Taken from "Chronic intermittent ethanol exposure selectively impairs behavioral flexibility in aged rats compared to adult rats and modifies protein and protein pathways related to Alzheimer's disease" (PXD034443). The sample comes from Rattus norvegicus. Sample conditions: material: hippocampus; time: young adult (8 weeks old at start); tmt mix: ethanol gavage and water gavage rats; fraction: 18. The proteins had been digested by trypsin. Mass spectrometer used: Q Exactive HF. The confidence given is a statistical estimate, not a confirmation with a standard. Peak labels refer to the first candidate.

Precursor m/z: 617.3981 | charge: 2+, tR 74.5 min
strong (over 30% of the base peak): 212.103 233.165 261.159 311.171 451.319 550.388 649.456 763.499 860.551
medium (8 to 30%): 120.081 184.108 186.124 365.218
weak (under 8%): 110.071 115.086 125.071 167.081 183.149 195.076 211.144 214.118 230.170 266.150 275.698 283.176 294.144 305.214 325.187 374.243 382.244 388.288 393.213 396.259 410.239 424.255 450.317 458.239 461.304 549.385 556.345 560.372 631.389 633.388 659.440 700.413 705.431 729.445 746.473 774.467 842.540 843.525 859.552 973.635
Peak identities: y1 (451.32), y2 (550.39), y3 (649.46), y4 (763.50), y5 (860.55), y6 (973.64), b2 (261.16), b3 (374.24), y4-NH3 (746.47), y5-NH3 (843.53), a2 (233.17), internal IP-CO (183.15), internal PN-CO (184.11), internal NV-CO (186.12), internal IP (211.14), internal PN (212.10), internal NV (214.12), internal PNV (311.17), internal IPN (325.19), internal PNVV (410.24), internal IPNV (424.26), Imm-F (120.08), whole tag (305.21)
Sequences that fit:
1. FIIPNVVK(+304.21), almost certain
Chemical formula: C54[13C]7H101N11[15N]2O13 | Calculated mass: 1232.7817 Da | Mass error: -0.1 ppm | Explained intensity: 89% | Backbone bonds with an ion: 6 of 7 | Observed mass: 1232.782 Da | Order taken from the database: F1-I2